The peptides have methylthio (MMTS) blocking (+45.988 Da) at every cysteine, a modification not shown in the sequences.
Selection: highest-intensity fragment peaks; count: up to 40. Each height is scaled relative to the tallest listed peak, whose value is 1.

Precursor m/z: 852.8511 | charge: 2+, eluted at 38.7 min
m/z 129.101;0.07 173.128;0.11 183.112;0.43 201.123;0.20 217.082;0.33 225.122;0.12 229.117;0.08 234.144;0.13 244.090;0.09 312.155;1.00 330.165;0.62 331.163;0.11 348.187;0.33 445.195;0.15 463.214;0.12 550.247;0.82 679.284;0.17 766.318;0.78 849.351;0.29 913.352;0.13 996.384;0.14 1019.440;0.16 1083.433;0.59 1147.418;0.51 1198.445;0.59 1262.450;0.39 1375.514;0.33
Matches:
- ISELDSM[Oxidation]M[Oxidation]SESDNSK (0.99)
Modified residues: oxidation on M7 and oxidation on M8 | Calculated monoisotopic mass: 1703.6866 Da | Share of listed intensity explained: 84% | Bond coverage: 11 of 14 | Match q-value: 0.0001 | Protein: ORC ubiquitin ligase 1 (OBI1, Q5W0B1) | Measured neutral mass: 1703.688 Da | Stretches of unproven order: I1-S2, S6-M7, S14-K15
Assignments:
- 129.101: y1-H2O
- 173.128: a2
- 183.112: b2-H2O
- 201.123: b2
- 217.082: int(SE)
- 229.117: int(LD)
- 234.144: y2
- 312.155: b3-H2O
- 330.165: b3
- 331.163: y3-NH3
- 348.187: y3
- 463.214: y4
- 550.247: y5
- 679.284: y6
- 766.318: y7
- 849.351: y8-CH4SO
- 913.352: y8
- 996.384: y9-CH4SO
- 1147.418: y10
- 1198.445: y11-CH4SO
- 1262.450: y11

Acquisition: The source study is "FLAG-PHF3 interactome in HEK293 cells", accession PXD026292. Species: Homo sapiens. Sample conditions: strain: HEK293T; material: cells (anti-FLAG immunoprecipitate); time: 48 h after transfection; extract: glycine eluate, trypsin digest. The protein sample was treated with trypsin for digestion. Measured on Q Exactive (HCD).